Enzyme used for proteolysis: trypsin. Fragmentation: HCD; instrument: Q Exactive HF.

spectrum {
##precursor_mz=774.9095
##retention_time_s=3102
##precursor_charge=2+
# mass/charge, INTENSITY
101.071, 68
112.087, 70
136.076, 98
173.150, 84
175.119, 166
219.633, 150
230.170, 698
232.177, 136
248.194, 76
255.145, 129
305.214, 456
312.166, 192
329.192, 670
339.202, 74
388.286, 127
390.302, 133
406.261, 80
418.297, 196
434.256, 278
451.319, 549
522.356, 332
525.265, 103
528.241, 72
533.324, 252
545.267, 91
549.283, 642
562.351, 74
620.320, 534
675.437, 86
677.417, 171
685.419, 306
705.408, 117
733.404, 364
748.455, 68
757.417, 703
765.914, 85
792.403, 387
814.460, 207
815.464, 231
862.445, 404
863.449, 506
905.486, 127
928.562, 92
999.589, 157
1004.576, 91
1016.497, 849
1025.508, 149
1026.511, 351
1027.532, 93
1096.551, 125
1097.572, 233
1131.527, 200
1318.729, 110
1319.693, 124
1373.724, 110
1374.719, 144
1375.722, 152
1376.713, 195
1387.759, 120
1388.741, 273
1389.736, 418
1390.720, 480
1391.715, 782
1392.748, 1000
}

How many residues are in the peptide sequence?
Number of residues: 12.

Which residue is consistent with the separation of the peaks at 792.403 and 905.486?
The gap comes to 113.083. The residue that fits is leucine or isoleucine (L/I), residue mass 113.084.

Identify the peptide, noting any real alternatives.
[+304.2071]-IDGSDIVSEGPR
How sure: 90%

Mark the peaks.
| m/z | ion |
|---|---|
| 175.119 | y1 |
| 329.192 | y3 |
| 545.267 | y5 |
| 757.417 | y7 |
| 1016.497 | y10 |
| 1131.527 | y11 |
| 418.297 | b1 |
| 533.324 | b2 |
| 792.403 | b5 |
| 905.486 | b6 |
| 255.145 | y2-NH3 |
| 312.166 | y3-NH3 |
| 528.241 | y5-NH3 |
| 390.302 | a1 |
| 562.351 | a3 |
| 765.914 | parent-H2O²⁺ |
| 112.087 | Imm-R-NH3 |
| 305.214 | whole tag |
Probably mixed in: [+304.2071]-EDAIEYAK[+304.2071] (2+, m/z 773.93): y1 451.319, y2 522.356, b2 549.283, b3 620.320, y3 685.419, b4 733.404, y4 814.460, b5 862.445, b6 1025.508, b7 1096.551